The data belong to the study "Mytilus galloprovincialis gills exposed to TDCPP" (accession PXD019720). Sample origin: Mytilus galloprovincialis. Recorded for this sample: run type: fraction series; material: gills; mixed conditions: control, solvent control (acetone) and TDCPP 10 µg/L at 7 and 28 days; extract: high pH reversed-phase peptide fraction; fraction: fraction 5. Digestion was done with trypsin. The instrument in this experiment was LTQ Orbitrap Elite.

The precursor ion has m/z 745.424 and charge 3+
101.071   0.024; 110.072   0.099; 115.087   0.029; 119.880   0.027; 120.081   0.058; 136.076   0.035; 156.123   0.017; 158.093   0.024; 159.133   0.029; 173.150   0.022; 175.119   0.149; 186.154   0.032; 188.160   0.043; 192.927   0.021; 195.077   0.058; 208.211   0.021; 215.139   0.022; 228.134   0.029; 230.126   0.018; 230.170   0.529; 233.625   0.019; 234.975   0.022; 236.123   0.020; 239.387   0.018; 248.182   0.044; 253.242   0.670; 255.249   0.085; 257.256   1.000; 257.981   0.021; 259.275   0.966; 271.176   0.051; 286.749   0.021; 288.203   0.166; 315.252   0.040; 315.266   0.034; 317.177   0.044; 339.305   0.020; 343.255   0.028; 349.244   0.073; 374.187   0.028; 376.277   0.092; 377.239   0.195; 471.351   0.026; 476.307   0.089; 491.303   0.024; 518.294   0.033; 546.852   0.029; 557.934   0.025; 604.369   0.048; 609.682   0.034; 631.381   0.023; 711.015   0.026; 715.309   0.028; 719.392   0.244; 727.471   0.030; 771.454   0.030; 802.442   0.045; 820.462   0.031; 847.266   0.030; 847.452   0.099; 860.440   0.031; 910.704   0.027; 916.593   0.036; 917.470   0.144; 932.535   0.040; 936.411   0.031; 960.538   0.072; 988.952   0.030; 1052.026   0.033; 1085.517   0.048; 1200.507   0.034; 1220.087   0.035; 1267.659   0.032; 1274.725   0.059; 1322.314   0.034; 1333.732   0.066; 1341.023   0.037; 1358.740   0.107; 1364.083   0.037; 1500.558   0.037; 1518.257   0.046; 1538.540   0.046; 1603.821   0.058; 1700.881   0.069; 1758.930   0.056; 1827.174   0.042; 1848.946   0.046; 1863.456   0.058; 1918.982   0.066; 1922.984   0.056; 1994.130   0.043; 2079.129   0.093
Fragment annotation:
* 175.119 = y1 +R
* 288.203 = y2 +L
* 518.294 = y4 +TE
* 631.381 = y5 +I
* 860.440 = y7 +DN
* 917.470 = y8 +G
* 1274.725 = y9 +K[+229.1629]
* 377.239 = b1 +[+229.1629]-F
* 476.307 = b2 +V
* 604.369 = b3 +Q
* 719.392 = b4 +D
* 847.452 = b5 +Q
* 960.538 = b6 +L
* 802.442 = b10(2+)
* 158.093 = y1-17
* 271.176 = y2-17
* 349.244 = a1
* 932.535 = a6
* 101.071 = immonium Q
* 120.081 = immonium F
* 230.170 = whole tag
Potential peptides:
1) [+229.1629]-FVQDQLK[+229.1629]GDNITELR (99%)
Mods: a TMT 6/10/11-plex tag on the N-terminus and a TMT 6/10/11-plex tag on K7; Theoretical neutral mass: 2233.2472 Da; Share of listed intensity explained: 29%; Backbone bonds with an ion: 12 of 14; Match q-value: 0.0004; Protein match: Trafficking protein particle complex subunit (MGAL_10B081692, A0A8B6CEK4); Location: 150-164; Measured neutral mass: 2233.250 Da; Stretches of unproven order: D9-N10, T12-E13